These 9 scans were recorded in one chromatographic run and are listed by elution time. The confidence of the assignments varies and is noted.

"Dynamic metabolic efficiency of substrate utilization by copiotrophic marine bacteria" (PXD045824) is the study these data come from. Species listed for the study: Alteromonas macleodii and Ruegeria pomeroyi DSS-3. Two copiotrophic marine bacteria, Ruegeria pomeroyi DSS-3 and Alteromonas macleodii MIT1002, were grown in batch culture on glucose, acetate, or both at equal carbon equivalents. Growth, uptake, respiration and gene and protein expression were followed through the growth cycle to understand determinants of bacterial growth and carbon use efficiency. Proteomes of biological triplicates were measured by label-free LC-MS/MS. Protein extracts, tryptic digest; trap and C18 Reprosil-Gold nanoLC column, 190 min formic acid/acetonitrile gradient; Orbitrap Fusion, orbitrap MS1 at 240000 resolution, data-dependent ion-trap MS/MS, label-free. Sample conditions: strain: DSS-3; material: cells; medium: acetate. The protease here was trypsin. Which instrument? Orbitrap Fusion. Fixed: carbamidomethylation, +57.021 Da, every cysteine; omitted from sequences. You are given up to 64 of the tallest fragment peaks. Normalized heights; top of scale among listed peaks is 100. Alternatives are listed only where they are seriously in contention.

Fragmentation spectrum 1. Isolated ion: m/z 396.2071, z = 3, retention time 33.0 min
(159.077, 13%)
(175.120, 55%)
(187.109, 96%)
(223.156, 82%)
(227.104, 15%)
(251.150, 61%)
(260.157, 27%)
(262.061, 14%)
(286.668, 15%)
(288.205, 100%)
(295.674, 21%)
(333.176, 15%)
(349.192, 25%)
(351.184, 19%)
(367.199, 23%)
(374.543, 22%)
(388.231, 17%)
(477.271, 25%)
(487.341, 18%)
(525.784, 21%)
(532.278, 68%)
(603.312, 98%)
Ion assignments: 175.120 = y1+ +R, 288.205 = y2+ +I, 532.278 = y4+ +DE, 603.312 = y5+ +A, 251.150 = b2+ +HL, 223.156 = a2+, 374.543 = precursor-CH4SO+++
Putative peptide: HLGM[Oxidation]KADEIR via the M+1 peak - likely
Neutral mass: 1185.599 Da (M+1 peak)

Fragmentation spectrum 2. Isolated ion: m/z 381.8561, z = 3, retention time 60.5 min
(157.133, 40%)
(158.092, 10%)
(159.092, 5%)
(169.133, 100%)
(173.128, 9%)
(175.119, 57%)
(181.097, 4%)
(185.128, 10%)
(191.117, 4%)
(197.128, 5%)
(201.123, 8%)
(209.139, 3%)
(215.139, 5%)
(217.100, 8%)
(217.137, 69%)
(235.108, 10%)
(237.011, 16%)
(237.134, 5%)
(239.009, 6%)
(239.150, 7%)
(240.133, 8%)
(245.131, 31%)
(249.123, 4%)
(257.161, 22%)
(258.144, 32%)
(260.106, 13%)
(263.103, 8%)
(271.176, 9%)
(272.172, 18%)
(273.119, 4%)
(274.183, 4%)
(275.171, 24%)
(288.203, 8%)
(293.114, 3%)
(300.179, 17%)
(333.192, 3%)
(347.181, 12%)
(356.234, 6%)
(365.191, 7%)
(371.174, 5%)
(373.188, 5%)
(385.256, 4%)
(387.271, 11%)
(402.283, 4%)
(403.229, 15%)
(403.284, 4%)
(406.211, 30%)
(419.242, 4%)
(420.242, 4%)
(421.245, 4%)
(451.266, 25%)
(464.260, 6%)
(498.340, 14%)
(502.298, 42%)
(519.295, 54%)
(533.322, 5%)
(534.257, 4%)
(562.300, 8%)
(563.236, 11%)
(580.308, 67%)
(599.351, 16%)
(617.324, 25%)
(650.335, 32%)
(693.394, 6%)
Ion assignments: none
Putative peptide: no reliable match
Neutral mass: 1142.546 Da

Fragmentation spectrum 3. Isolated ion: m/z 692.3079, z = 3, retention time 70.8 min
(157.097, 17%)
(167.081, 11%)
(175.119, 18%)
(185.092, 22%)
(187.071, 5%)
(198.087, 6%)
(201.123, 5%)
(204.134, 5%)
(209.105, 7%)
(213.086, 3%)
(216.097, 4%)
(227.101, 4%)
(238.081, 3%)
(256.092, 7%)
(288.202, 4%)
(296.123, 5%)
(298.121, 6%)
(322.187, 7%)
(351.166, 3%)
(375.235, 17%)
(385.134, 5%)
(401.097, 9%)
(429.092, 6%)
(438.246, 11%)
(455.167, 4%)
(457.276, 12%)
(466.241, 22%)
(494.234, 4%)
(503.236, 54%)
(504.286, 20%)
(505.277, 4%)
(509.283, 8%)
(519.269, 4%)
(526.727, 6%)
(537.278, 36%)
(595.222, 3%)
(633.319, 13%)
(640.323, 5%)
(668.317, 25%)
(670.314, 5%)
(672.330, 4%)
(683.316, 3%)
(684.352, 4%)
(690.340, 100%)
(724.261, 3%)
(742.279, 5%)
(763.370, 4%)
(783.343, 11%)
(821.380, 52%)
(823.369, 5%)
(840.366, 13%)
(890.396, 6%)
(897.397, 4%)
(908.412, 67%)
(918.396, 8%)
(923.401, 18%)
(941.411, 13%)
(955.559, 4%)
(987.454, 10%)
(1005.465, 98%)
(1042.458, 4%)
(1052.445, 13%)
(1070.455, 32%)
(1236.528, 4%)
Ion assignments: none
Putative peptide: no reliable match
Neutral mass: 2073.902 Da

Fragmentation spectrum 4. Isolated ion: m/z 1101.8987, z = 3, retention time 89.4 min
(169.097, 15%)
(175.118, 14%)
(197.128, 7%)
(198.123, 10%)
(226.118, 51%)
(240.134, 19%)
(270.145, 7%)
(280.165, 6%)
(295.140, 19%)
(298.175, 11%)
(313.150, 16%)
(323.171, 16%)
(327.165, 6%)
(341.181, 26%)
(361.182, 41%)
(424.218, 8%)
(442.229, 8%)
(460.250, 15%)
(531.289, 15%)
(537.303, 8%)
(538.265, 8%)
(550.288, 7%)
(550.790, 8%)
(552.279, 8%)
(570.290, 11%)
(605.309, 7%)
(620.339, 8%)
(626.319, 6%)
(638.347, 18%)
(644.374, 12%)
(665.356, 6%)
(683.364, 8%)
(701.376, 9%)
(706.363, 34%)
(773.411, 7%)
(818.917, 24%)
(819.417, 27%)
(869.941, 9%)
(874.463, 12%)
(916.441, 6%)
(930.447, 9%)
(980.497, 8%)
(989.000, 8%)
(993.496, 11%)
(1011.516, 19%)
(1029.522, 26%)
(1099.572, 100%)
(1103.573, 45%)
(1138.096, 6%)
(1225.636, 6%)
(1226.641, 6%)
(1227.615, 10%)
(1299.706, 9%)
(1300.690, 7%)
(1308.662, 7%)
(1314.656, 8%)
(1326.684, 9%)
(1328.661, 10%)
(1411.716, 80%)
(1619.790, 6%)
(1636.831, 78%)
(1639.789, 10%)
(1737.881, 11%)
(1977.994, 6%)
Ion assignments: none
Putative peptide: unassigned
Neutral mass: 3302.674 Da
Part of the spectrum fits: LSQGTTLGGDVPVTPAATPQPSQPQTELAVGER [z=3] - 175.118 = y1+, 361.182 = y3+, 460.250 = y4+, 531.289 = y5+, 644.374 = y6+, 773.411 = y7+, 874.463 = y8+, 930.447 = b10+, 1029.522 = b11+, 1099.572 = y10+, 1225.636 = b13+, 1314.656 = y12+, 1326.684 = b14+, 1411.716 = y13+, 1636.831 = y15+, 1737.881 = y16+

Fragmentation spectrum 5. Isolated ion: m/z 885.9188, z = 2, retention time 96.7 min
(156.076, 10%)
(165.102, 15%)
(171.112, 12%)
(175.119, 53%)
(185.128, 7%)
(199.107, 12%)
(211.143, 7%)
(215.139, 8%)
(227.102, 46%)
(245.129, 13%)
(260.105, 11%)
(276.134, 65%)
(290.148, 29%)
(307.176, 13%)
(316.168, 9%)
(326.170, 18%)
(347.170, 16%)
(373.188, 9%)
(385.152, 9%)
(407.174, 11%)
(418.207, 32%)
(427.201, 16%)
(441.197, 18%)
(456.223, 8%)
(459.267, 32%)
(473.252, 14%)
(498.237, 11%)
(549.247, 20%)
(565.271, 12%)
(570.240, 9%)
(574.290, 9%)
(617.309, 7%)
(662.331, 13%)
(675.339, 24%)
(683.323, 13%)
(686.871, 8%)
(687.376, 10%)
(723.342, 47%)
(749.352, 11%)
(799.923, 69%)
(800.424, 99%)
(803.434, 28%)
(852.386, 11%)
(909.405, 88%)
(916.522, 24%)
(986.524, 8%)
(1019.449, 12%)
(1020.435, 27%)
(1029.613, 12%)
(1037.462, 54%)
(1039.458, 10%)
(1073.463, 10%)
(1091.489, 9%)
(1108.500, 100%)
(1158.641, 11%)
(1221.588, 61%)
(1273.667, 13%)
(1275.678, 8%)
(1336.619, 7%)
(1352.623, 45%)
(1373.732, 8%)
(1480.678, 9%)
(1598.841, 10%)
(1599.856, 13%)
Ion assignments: none
Putative peptide: unidentified
Neutral mass: 1769.823 Da
Part of the spectrum fits: AAFQMLAQGEGTFQDR [z=2] - 175.119 = y1+, 290.148 = b3+, 418.207 = b4+, 549.247 = b5+, 565.271 = y4+, 662.331 = b6+, 723.342 = y6+, 852.386 = y7+, 909.405 = y8+, 1037.462 = y9+, 1108.500 = y10+, 1221.588 = y11+, 1352.623 = b13+, 1480.678 = y13+

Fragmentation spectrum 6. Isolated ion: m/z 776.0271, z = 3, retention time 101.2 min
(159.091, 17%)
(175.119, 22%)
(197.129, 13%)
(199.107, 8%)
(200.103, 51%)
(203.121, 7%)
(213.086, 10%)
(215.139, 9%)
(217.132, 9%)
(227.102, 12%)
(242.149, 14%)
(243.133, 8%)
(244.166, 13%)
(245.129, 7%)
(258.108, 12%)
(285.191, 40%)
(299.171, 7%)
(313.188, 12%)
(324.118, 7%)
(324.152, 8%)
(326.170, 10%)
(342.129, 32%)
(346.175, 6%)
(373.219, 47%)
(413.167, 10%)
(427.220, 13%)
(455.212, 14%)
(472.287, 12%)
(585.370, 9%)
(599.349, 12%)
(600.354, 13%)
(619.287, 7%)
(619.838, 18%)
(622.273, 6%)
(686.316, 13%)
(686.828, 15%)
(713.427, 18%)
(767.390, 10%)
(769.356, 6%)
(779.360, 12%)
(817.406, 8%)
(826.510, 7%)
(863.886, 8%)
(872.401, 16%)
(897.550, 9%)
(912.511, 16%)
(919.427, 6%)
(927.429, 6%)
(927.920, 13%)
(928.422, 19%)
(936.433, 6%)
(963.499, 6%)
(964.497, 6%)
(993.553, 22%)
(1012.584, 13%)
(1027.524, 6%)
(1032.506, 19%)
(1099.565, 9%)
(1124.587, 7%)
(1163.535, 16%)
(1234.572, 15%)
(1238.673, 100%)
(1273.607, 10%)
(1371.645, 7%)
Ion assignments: none
Putative peptide: no reliable match
Neutral mass: 2325.059 Da
Part of the spectrum fits: AAGLPEDAIQLVPTR [z=2] - 175.119 = y1+, 200.103 = b3+, 313.188 = b4+, 373.219 = y3+, 472.287 = y4+, 585.370 = y5+, 713.427 = y6+, 826.510 = y7+, 897.550 = y8+, 1012.584 = y9+, 1238.673 = y11+

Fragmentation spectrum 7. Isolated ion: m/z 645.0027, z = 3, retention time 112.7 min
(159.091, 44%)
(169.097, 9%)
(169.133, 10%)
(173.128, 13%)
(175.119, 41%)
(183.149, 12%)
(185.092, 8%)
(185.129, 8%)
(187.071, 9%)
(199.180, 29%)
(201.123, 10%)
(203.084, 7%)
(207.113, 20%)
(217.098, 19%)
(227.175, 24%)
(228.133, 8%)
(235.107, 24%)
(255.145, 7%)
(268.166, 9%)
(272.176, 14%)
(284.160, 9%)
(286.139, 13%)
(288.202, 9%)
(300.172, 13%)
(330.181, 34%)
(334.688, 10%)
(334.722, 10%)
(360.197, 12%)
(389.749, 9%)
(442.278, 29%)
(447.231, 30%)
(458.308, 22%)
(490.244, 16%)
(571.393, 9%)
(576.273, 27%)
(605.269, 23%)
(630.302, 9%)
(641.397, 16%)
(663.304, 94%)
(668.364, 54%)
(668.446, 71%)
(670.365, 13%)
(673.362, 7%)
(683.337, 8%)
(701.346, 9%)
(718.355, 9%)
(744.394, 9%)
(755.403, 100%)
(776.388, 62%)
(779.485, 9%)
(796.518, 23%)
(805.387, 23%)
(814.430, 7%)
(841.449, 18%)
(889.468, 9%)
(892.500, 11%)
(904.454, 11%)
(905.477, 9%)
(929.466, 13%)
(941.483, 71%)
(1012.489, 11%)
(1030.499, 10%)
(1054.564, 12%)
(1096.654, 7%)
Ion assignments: none
Putative peptide: no reliable match
Neutral mass: 1931.986 Da

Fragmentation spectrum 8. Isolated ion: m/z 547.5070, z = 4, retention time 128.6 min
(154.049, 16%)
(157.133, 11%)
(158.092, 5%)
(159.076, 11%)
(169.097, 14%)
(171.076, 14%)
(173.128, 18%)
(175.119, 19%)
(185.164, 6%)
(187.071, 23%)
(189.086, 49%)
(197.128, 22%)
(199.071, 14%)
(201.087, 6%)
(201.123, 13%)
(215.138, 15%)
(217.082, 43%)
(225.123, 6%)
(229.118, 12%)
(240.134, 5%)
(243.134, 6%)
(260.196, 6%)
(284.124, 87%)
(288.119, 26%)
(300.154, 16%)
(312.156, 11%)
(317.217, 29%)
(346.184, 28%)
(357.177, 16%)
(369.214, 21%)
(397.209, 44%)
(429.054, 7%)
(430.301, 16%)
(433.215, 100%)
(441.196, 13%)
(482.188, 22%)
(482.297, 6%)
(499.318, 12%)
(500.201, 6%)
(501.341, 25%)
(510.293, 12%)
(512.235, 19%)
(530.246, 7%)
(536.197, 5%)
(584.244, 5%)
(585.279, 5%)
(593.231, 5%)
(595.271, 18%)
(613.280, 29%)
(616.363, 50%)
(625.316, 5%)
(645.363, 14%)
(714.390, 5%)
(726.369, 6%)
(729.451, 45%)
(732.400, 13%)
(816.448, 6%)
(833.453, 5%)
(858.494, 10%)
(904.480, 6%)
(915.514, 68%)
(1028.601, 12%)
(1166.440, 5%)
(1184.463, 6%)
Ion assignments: none
Putative peptide: unassigned
Neutral mass: 2185.999 Da
Part of the spectrum fits: SEPADLIGEIDALGIK [z=3] - 217.082 = b2+, 260.196 = y2+, 317.217 = y3+, 430.301 = y4+, 500.201 = b5+, 501.341 = y5+, 613.280 = b6+, 616.363 = y6+, 726.369 = b7+, 729.451 = y7+, 858.494 = y8+, 915.514 = y9+, 1028.601 = y10+

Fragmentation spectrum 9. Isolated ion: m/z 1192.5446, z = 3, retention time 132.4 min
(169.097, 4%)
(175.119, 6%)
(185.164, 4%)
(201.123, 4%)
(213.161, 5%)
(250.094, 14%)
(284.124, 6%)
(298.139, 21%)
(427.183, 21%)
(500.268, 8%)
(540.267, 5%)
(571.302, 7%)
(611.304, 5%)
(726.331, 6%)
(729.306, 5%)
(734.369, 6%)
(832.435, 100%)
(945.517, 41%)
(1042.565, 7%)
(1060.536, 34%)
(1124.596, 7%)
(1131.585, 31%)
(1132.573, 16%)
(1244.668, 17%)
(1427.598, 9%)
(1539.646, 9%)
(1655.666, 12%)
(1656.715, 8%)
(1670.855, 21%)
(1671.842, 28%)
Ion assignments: none
Putative peptide: none found
Neutral mass: 3574.612 Da